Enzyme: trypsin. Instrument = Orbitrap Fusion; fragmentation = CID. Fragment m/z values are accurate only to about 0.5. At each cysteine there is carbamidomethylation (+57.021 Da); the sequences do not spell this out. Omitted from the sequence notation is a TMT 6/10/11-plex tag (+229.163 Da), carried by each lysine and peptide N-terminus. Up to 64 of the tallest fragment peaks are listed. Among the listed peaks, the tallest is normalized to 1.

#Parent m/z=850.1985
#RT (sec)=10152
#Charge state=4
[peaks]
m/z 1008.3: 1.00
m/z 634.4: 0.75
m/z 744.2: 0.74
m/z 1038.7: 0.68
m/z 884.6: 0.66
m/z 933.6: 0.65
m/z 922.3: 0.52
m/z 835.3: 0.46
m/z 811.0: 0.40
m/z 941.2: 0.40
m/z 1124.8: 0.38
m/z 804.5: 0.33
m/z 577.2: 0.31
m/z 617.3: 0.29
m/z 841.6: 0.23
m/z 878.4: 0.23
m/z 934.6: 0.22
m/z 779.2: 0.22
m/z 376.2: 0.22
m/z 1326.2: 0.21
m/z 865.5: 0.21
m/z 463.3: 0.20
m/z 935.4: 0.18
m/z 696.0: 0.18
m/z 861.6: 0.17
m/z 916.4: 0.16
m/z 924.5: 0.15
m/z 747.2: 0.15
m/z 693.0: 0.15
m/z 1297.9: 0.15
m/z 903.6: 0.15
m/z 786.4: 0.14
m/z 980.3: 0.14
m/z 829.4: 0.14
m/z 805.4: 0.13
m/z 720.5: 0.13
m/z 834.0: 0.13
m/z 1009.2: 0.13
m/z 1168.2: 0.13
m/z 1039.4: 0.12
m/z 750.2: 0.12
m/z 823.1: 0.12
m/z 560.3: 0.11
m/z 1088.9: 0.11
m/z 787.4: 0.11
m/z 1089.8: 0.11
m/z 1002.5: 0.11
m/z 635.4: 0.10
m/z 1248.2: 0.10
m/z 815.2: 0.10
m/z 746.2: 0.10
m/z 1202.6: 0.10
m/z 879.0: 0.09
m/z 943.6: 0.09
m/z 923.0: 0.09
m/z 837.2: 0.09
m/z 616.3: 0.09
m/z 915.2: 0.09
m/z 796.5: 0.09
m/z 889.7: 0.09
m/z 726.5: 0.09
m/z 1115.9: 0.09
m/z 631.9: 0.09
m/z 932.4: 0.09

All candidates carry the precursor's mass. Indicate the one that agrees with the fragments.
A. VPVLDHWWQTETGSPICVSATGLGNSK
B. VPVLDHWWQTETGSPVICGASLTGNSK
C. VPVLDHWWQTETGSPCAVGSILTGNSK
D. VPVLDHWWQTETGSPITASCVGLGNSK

Candidate D. b and y ions with a match: 17 for A, 13 for B, 11 for C and 21 for D.

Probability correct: 99%
Interpreted peaks: 376.2 is y1 | 463.3 is y2 | 560.3 is y3-NH3 | 577.2 is y3 | 616.3 is y4-H2O | 617.3 is y4-NH3 | 631.9 is b8 2+ | 634.4 is y4 | 635.4 is y4 isotope | 696.0 is b9 2+ | 786.4 is y6-H2O | 804.5 is y6 | 805.4 is y6 isotope | 861.6 is b12 2+ | 889.7 is y16 2+ or b13 2+ | 903.6 is y7 | 924.5 is b14-H2O 2+ | 933.6 is b14 2+ | 1038.7 is b16 2+ | 1124.8 is b18 2+ | 1168.2 is b19 2+ | 1248.2 is b20 2+ | 1297.9 is b21 2+ | 1326.2 is b22 2+